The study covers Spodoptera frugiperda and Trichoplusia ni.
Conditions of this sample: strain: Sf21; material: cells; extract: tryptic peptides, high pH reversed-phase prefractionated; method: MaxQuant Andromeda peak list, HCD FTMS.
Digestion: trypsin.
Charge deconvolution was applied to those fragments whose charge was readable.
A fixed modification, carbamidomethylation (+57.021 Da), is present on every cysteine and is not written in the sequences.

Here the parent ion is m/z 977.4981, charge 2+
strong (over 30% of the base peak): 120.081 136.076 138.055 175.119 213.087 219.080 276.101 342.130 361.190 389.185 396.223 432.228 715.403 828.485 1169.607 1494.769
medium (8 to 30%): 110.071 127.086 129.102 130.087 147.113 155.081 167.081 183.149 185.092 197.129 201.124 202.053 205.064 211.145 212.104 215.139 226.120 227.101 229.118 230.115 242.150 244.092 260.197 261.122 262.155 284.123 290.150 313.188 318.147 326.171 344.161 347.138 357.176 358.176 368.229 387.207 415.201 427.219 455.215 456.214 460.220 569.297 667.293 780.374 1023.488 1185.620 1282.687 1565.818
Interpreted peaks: nothing assigned
Assignment: unassigned